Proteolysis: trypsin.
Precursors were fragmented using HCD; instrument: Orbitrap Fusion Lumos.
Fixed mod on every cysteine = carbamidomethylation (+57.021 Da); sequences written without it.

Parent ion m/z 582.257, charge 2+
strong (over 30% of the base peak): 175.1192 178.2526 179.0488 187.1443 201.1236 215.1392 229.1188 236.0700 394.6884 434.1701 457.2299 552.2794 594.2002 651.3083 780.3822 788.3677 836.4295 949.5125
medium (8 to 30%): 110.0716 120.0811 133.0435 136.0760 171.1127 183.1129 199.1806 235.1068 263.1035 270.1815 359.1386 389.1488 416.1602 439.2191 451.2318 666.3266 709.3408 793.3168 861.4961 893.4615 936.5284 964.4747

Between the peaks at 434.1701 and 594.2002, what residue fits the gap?
Taking the difference yields 160.0301, in agreement with cysteine (C) with carbamidomethylation, residue mass 160.0306.

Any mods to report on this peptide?
Negative.

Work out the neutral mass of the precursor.
1162.499 Da, obtained as 2 × (m/z − 1.00728).

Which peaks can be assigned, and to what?
mz,ion
179.0488,y1 +C
236.0700,y2 +G
434.1701,y4 +PT
594.2002,y5 +C
229.1188,b2 +EV
457.2299,b4 +ID
416.1602,y4-18
439.2191,b4-18
201.1236,a2
359.1386,internal-CPT
389.1488,internal-DLC
133.0435,Imm-C(cam)

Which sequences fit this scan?
EVIDLCPTGC (99%)

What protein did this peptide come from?
Dissimilatory sulfite reductase alpha subunit (Moth_1601, Q2RI32), residues 314 to 323 (shared; other genes: 1).

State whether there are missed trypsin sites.
There are none.

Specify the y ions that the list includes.
y1, y2, y4 and y5.

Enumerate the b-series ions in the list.
b2 and b4.